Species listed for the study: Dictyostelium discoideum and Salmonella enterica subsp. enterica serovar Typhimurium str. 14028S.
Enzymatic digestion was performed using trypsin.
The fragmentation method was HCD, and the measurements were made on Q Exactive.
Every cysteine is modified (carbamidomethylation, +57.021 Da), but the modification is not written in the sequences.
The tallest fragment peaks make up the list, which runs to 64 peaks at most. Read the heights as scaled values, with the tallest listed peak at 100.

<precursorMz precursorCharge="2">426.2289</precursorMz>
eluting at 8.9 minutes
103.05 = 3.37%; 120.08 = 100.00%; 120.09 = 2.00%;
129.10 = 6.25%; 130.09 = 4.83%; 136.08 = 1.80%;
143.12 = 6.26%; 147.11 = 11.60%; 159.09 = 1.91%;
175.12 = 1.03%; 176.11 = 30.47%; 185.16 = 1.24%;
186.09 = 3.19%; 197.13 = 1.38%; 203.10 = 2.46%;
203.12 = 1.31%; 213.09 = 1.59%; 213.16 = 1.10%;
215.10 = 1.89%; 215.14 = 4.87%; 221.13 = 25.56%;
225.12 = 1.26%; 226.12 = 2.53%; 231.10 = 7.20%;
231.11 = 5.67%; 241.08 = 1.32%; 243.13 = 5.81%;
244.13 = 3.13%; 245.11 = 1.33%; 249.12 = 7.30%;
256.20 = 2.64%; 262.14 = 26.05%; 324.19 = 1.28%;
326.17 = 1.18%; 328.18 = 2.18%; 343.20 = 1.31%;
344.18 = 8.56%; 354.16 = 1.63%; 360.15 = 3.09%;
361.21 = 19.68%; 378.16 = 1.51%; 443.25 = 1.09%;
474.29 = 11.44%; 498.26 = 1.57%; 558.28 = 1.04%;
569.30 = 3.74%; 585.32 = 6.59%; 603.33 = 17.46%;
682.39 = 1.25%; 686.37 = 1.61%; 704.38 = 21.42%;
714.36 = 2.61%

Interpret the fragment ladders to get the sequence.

With a charge of 2+, the precursor at m/z 426.2289 amounts to 850.443 Da as a neutral molecule.

The y series is read from the C-terminus and starts from water plus a proton (19.018):
y1 147.11: +128.09 = K
y2 262.14: +115.03 = D
y3 361.21: +99.07 = V
y4 474.29: +113.08 = L/I
y5 603.33: +129.04 = E
y6 704.38: +101.05 = T
Subtracting the last y ion from MH+: 147.07 = F

b-ion ladder, read starting at the N-terminus, from a single proton (1.007):
b2 249.12: +248.11 = maybe F + T; order not shown
b3 378.16: +129.04 = E

The spectrum matches FTEIVDK, whose calculated mass is 850.444 Da. Caveat: nothing in these steps tells L from I.

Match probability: 99%
Fragment ions: {"120.08": "F immonium", "129.10": "y1-18", "130.09": "y1-17", "147.11": "y1", "185.16": "int(IV-28)", "203.10": "int(TE-28)", "213.09": "int(TE-18)", "213.16": "int(IV)", "215.10": "int(VD)", "215.14": "int(EI-28)", "221.13": "a2", "225.12": "int(EI-18)", "231.10": "int(TE)", "231.11": "b2-18", "243.13": "int(EI)", "244.13": "y2-18", "245.11": "y2-17", "249.12": "b2", "262.14": "y2", "328.18": "int(IVD)", "343.20": "y3-18", "344.18": "y3-17", "360.15": "b3-18", "361.21": "y3", "378.16": "b3", "443.25": "int(TEIV)", "474.29": "y4", "585.32": "y5-18", "603.33": "y5", "686.37": "y6-18", "704.38": "y6"}